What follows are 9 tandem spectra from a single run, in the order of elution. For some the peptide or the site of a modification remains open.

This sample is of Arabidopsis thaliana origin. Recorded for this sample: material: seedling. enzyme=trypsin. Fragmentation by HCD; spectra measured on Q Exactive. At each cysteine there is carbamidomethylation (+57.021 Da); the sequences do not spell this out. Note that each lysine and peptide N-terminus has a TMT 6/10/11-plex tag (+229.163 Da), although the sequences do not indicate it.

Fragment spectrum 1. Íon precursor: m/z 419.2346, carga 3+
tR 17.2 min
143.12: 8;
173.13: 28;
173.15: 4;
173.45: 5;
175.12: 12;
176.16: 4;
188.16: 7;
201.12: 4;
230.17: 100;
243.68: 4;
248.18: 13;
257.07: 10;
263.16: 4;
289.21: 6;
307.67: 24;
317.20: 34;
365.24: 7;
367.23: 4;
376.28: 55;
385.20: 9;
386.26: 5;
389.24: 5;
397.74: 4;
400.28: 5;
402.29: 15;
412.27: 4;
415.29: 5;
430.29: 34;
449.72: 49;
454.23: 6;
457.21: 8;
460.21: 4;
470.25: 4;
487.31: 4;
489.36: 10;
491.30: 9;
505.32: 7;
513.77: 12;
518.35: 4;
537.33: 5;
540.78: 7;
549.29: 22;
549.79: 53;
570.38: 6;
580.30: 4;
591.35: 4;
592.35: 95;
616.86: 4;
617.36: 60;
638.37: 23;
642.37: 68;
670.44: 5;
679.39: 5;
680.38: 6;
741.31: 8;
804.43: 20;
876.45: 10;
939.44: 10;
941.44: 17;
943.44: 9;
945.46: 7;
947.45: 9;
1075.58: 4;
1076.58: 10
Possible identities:
1. SLPDSEK with a sodium ion in place of a proton (+21.982 Da); the site is not settled, probability 0.90
Peaks accounted for: 376.28 = y1, 307.67 = y3++, 470.25 = y6++, 317.20 = b1, 430.29 = b2, 642.37 = b4, 412.27 = b2-H2O, 289.21 = a1, 402.29 = a2, 230.17 = intact tag

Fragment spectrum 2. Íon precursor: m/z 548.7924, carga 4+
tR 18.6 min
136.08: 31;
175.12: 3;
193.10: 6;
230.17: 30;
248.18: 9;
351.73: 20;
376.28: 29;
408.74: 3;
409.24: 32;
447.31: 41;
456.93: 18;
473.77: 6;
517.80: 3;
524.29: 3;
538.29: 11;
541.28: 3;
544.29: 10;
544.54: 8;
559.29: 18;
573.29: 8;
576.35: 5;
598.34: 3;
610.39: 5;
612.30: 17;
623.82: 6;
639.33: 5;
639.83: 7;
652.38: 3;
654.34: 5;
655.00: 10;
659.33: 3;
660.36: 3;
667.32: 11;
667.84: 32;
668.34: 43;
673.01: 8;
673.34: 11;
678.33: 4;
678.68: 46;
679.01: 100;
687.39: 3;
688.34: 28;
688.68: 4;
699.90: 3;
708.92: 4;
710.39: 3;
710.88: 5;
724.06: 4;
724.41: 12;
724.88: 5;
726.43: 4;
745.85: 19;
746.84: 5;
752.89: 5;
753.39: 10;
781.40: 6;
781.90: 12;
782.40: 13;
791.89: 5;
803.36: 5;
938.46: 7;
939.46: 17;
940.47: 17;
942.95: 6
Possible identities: unidentified

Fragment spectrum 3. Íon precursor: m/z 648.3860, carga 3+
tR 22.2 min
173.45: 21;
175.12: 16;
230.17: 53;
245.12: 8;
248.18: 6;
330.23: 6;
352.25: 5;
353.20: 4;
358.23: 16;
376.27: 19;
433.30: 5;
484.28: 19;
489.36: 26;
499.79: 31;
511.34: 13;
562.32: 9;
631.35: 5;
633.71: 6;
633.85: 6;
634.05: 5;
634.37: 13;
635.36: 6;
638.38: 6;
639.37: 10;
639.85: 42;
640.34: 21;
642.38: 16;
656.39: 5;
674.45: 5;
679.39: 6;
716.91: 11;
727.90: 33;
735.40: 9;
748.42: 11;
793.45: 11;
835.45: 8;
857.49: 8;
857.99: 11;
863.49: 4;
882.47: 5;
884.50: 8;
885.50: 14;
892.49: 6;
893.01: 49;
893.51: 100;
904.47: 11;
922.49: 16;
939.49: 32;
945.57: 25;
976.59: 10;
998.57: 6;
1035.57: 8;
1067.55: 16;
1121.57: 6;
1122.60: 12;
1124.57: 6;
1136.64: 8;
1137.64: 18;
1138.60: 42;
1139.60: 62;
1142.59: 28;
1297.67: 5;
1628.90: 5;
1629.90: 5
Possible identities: not identified

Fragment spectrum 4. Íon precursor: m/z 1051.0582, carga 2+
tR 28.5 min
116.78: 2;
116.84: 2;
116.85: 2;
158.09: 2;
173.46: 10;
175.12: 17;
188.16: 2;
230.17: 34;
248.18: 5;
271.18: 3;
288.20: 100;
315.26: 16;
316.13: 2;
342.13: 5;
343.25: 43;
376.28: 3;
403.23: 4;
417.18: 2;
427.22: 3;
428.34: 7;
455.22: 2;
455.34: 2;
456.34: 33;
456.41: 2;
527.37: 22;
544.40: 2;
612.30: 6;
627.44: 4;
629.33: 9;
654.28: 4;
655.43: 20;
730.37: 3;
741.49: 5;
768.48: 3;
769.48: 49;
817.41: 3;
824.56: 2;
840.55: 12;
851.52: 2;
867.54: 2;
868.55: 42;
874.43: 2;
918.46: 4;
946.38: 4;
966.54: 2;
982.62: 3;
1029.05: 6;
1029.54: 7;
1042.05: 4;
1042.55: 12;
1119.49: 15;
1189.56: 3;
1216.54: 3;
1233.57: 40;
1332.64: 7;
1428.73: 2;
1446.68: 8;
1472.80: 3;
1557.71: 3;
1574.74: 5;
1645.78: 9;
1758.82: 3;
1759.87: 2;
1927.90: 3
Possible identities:
1. LIAQNVPW[Dioxidation]TSTPEDIR, probability 0.90
Mods: dioxidation on W8; Chemical formula: C90[13C]4H150N23[15N]O30
Peaks accounted for: 175.12 = y1, 288.20 = y2, 403.23 = y3, 629.33 = y5, 730.37 = y6, 817.41 = y7, 918.46 = y8, 1233.57 = y10, 1332.64 = y11, 1446.68 = y12, 1574.74 = y13, 1645.78 = y14, 343.25 = b1, 456.34 = b2, 527.37 = b3, 655.43 = b4, 769.48 = b5, 868.55 = b6, 1472.80 = b11, 158.09 = y1-NH3, 271.18 = y2-NH3, 612.30 = y5-NH3, 1119.49 = y9-NH3, 1216.54 = y10-NH3, 1557.71 = y13-NH3, 851.52 = b6-NH3, 315.26 = a1, 428.34 = a2, 627.44 = a4, 741.49 = a5, 840.55 = a6, 1042.05 = prec-H2O++, 1042.55 = prec-NH3++, 316.13 = int PW[Dioxidation], 342.13 = int PED, 417.18 = int PW[Dioxidation]T, 455.22 = int PEDI, 230.17 = intact tag

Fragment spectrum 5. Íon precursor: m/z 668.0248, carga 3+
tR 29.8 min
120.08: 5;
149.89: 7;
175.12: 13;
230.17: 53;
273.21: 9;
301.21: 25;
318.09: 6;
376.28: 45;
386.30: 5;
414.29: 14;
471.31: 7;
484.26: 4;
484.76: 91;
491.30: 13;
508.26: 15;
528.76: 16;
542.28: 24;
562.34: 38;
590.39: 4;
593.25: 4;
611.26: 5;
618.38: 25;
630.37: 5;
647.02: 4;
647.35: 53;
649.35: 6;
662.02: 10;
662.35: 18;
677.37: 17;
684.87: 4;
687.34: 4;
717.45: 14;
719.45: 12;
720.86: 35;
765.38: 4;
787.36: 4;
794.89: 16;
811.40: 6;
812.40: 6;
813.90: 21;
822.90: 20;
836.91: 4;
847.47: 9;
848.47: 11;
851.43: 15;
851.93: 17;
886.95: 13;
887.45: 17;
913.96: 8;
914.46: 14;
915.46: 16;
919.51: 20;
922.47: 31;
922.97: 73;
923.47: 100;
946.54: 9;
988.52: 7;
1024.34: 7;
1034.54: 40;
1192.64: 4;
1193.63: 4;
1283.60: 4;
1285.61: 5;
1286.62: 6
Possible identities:
1. AIGFVSDDVGLDADK + a sodium ion in place of a proton (+21.982 Da) (site open), probability 0.90
Peaks accounted for: 376.28 = y1, 491.30 = y2, 562.34 = y3, 677.37 = y4, 847.47 = y6, 946.54 = y7, 542.28 = y8++, 1285.61 = y10, 794.89 = y13++, 851.43 = y14++, 301.21 = b1, 414.29 = b2, 471.31 = b3, 618.38 = b4, 717.45 = b5, 919.51 = b7, 273.21 = a1, 386.30 = a2, 590.39 = a4, 662.02 = prec-H2O+++, 662.35 = prec-NH3+++, 120.08 = imm F, 230.17 = intact tag, 851.93 = y14++ M+1, 1286.62 = y10 M+1

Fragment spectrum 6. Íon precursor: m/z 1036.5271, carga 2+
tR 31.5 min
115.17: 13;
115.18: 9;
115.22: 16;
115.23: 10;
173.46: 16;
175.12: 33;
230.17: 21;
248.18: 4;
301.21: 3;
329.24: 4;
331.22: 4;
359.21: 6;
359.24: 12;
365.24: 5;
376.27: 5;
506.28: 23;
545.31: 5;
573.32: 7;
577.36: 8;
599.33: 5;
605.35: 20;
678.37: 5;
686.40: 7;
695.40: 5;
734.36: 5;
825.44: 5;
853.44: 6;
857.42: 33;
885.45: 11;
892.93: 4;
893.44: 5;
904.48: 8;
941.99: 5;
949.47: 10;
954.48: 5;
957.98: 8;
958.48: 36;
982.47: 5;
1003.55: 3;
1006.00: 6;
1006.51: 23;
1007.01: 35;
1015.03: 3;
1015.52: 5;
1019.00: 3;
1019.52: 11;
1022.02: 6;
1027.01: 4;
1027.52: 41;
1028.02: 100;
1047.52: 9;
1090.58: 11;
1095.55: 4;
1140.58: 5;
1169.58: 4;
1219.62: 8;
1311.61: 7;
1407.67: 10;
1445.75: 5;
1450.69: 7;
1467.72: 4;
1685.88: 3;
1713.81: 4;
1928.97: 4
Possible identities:
1. EFVPEESVPYVGEALR plus a sodium ion in place of a proton (+21.982 Da), site not determined, probability 0.90
Peaks accounted for: 175.12 = y1, 359.24 = y3, 545.31 = y5, 904.48 = y8, 1003.55 = y9, 1090.58 = y10, 1219.62 = y11, 1467.72 = y13, 734.36 = y13++, 857.42 = y15++, 359.21 = b1, 506.28 = b2, 605.35 = b3, 853.44 = b5, 982.47 = b6, 1713.81 = b13, 1450.69 = y13-NH3, 331.22 = a1, 577.36 = a3, 954.48 = a6, 1027.52 = prec-H2O++, 1028.02 = prec-NH3++, 230.17 = intact tag

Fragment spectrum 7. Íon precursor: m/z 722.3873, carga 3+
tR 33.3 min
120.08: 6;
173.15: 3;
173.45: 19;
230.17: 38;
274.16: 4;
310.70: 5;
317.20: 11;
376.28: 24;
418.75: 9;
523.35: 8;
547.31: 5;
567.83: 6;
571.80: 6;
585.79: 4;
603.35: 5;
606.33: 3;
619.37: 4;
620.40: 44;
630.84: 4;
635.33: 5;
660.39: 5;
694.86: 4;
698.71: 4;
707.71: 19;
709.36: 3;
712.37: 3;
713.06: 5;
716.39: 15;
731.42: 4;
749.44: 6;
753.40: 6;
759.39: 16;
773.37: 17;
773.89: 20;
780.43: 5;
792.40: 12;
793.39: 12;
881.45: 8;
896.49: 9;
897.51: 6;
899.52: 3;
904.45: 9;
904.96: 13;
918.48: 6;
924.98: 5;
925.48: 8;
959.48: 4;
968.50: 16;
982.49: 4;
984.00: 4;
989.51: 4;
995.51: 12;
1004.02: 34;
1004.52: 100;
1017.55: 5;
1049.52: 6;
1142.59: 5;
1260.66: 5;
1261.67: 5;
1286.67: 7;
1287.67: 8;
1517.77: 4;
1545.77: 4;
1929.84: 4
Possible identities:
1. SSTTDALSGVVFEPFK with a sodium ion in place of a proton (+21.982 Da) (unlocalised), probability 0.90
Peaks accounted for: 376.28 = y1, 523.35 = y2, 620.40 = y3, 310.70 = y3++, 918.48 = y5, 1017.55 = y6, 1260.66 = y9, 630.84 = y9++, 780.43 = y12++, 881.45 = y14++, 924.98 = y15++, 317.20 = b1, 606.33 = b4, 792.40 = b6, 1049.52 = b9, 1545.77 = b13, 753.40 = y4-H2O, 1517.77 = a13, 716.39 = prec-H2O+++, 120.08 = imm F, 230.17 = intact tag, 925.48 = y15++ M+1, 1261.67 = y9 M+1

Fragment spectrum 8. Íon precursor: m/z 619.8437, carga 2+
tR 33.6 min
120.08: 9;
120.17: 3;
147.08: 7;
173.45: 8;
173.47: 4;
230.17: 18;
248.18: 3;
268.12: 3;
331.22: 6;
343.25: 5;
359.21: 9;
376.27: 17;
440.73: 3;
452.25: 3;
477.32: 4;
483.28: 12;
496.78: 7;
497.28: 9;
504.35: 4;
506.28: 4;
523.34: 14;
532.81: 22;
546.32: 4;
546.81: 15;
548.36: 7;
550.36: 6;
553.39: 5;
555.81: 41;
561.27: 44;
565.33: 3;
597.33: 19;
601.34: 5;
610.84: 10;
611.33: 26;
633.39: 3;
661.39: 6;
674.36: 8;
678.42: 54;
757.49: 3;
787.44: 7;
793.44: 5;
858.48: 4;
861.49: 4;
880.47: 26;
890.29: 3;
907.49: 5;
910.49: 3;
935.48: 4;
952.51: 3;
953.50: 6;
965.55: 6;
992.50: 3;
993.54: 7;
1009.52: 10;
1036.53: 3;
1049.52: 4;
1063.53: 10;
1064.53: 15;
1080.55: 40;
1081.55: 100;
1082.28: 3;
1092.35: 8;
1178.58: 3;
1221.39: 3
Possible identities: no confident match

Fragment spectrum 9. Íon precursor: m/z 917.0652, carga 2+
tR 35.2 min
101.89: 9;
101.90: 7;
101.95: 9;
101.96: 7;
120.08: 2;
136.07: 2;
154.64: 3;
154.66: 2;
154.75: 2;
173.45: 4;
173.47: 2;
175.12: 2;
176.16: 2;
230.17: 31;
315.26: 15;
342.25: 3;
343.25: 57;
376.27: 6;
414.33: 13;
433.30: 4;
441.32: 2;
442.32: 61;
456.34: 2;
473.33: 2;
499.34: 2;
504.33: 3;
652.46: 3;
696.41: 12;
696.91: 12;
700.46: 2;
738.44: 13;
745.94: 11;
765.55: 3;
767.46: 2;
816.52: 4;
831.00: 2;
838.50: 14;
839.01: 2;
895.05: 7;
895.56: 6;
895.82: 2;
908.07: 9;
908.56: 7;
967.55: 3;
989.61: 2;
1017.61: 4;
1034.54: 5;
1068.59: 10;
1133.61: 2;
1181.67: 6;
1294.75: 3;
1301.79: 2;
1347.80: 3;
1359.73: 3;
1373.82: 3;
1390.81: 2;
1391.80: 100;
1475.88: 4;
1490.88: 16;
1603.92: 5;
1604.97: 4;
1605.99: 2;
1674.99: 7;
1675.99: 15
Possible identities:
1. LVPLLTEAGAIAGK with a sodium ion in place of a proton (+21.982 Da) (unlocalised), probability 0.90
Protein's organism: Arabidopsis thaliana
Peaks accounted for: 376.27 = y1, 433.30 = y2, 504.33 = y3, 816.52 = y7, 967.55 = y8, 1068.59 = y9, 1181.67 = y10, 1294.75 = y11, 1391.80 = y12, 696.41 = y12++, 1490.88 = y13, 745.94 = y13++, 343.25 = b1, 442.32 = b2, 652.46 = b4, 765.55 = b5, 1017.61 = b7, 1373.82 = y12-H2O, 315.26 = a1, 414.33 = a2, 908.07 = prec-H2O++, 908.56 = prec-NH3++, 230.17 = intact tag, 696.91 = y12++ M+1